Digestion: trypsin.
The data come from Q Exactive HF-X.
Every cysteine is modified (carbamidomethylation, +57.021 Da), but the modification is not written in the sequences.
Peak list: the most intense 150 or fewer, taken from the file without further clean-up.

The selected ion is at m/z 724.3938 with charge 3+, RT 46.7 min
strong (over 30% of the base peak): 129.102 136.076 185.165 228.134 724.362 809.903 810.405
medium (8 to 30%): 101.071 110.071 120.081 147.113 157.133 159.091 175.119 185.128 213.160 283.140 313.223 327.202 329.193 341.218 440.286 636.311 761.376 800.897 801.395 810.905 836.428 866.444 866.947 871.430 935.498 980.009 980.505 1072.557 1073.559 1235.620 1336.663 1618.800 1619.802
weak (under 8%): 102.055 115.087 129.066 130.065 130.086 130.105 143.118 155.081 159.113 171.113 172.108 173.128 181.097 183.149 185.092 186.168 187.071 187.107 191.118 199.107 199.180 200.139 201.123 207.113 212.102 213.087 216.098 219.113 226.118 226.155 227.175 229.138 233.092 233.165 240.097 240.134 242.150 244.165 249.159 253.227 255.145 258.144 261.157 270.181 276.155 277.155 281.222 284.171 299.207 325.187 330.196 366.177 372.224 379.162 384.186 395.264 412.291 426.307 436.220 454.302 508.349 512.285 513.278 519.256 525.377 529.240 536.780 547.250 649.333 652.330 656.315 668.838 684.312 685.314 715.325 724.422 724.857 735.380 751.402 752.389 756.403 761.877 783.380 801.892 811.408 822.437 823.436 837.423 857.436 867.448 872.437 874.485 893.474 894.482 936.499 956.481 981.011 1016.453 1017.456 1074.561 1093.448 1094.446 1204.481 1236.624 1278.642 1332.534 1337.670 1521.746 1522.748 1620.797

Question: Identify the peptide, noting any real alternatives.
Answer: VIGGLLPGQTYHVTVTCSLR (very high, 99%)

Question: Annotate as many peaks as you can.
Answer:
- imm. Q, 101.071
- imm. H, 110.071
- imm. Y, 136.076
- IG-28 internal, 143.118
- PG internal, 155.081
- IG internal, 171.113
- VT-28 internal, 173.128
- y1, 175.119
- a2, 185.165
- a2 isotope, 186.168
- LL-28 internal, 199.180
- VT internal, 201.123
- b2, 213.160
- LL internal, 227.175
- IGG internal, 228.134
- IGG internal isotope, 229.138
- b3, 270.181
- PGQ internal, 283.140
- a4, 299.207
- b4, 327.202
- IGGL internal, 341.218
- PGQT internal, 384.186
- a5, 412.291
- b5, 440.286
- y9^2+, 536.780
- PGQTY internal, 547.250
- y5, 636.311
- y11^2+, 668.838
- PGQTYH internal, 684.312
- PGQTYH internal isotope, 685.314
- y6, 735.380
- y13^2+, 761.376
- y13^2+ isotope, 761.877
- y14-18^2+, 800.897
- y14-18^2+ isotope, 801.395
- y14-18^2+ 2nd isotope, 801.892
- y14^2+, 809.903
- y14^2+ isotope, 810.405
- y14^2+ 2nd isotope, 810.905
- y14^2+ 3rd isotope, 811.408
- y7, 836.428
- y15-18^2+, 857.436
- y15^2+, 866.444
- y15^2+ isotope, 866.947
- y15^2+ 2nd isotope, 867.448
- y8, 935.498
- y8 isotope, 936.499
- y18^2+, 980.009
- y18^2+ isotope, 980.505
- y18^2+ 2nd isotope, 981.011
- y9, 1072.557
- y9 isotope, 1073.559
- y9 2nd isotope, 1074.561
- y10, 1235.620
- y10 isotope, 1236.624
- y11, 1336.663
- y11 isotope, 1337.670
- y13, 1521.746
- y13 isotope, 1522.748
- y14, 1618.800
- y14 isotope, 1619.802
- y14 2nd isotope, 1620.797